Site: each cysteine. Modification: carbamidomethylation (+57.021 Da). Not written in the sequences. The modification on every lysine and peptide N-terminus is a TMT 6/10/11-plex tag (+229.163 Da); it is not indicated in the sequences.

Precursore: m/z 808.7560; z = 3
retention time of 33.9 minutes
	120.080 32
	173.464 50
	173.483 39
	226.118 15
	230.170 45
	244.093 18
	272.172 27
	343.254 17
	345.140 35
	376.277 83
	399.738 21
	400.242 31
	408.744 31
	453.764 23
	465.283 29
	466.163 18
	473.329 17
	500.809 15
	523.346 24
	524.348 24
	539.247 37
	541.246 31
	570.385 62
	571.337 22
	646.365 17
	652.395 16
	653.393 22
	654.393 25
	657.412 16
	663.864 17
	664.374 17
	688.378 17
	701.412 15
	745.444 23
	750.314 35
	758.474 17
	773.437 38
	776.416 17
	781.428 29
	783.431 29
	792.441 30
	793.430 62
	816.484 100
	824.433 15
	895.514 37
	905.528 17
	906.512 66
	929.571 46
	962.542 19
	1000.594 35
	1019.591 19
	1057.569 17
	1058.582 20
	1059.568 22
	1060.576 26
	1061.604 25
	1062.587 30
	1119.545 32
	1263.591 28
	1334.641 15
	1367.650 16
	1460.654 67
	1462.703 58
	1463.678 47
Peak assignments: 272.172: y2 +PR; 773.437: y7; 1119.545: y11; 1263.591: y13 +GS; 1334.641: y14 +A; 646.365: b4; 793.430: b5 +F; 906.512: b6 +L; 1019.591: b7 +L; 776.416: b5-NH3; 120.080: imm. F; 230.170: whole tag
Possible sequences: {"SSQ[Deamidated]LFLLAAGSGSSDSPAFVPR": "85%"}
Modified residues: deamidation on Q3
Elemental formula: C105[13C]4H171N26[15N]O35
Monoisotopic mass: 2423.2535 Da
Bonds covered: 9 of 21
Neutral mass: 2423.246 Da
Stretches of unproven order: S1-L4, G10-S11, G12-D15, S16-V20, P21-R22

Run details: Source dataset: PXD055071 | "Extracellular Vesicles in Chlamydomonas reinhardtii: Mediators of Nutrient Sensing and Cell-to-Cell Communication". Origin (species): Chlamydomonas reinhardtii. Sample conditions: material: extracellular vesicles from culture medium. The digestion used trypsin. Instrument and fragmentation method: Orbitrap Fusion, HCD.